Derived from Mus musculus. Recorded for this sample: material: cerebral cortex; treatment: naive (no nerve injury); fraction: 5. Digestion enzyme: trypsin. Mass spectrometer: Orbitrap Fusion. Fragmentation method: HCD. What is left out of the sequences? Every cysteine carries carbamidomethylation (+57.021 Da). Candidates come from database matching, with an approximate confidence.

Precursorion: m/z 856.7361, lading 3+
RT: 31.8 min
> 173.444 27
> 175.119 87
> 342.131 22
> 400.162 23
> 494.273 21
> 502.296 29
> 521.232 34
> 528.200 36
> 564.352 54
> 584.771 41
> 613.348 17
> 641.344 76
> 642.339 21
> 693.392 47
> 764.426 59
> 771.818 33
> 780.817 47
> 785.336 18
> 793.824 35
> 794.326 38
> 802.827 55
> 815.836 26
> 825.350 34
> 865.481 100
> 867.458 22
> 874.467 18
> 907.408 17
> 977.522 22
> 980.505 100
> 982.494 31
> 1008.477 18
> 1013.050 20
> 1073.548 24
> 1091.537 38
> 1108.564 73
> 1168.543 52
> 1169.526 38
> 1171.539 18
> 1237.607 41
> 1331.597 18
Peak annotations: 175.119 y1; 564.352 y4; 693.392 y5; 764.426 y6; 865.481 y7; 980.505 y8; 1108.564 y9; 1237.607 y10; 494.273 b4; 641.344 b5; 1168.543 b10; 584.771 b10++; 1331.597 b11; 1091.537 y9-NH3; 907.408 y15-NH3++; 613.348 a5; 342.131 int PED; 400.162 int DHF
Candidates:
1. KIDHFPEDADYEQDTAEYLLR (99%)
PTMs: none
Chemical formula: C114H166N28O40
Error: +1.9 ppm
Cleavages seen: 11 of 20
Organism: Mus musculus